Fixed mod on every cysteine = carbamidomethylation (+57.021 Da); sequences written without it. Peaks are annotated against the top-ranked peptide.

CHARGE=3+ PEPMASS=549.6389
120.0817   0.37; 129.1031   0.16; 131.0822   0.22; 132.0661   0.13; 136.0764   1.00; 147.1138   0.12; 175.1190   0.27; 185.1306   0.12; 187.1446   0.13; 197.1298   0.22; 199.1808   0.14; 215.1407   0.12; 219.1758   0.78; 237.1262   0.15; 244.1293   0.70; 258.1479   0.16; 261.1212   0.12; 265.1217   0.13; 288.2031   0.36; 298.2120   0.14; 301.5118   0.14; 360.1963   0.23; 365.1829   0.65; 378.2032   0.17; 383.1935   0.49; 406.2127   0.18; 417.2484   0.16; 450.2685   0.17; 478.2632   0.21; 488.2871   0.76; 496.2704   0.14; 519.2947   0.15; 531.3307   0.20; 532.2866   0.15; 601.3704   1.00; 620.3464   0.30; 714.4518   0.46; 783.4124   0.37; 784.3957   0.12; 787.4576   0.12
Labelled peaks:
y1: 147.1138
y3: 406.2127
y4: 519.2947
y5: 620.3464
y6: 783.4124
b2: 265.1217
b3: 378.2032
y1-H2O: 129.1031
y2-NH3: 258.1479
b3-H2O: 360.1963
a2: 237.1262
imm Y: 136.0764
Call: YTLLPYLYTLMQK
Reliability: 0.99
Modifications: none | Chemical formula: C80H123N15O20S | Mass error: +9.7 ppm | Bonds covered: 7 of 12 | Precursor neutral mass: 1645.895 Da

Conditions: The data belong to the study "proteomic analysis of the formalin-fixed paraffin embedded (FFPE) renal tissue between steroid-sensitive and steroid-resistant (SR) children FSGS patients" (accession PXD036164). The analysed material came from Homo sapiens. Recorded for this sample: material: kidney biopsy, formalin-fixed paraffin-embedded; clinical group: focal segmental glomerulosclerosis (children). Protein cleavage by trypsin. Precursors were fragmented using HCD; instrument: Q Exactive HF.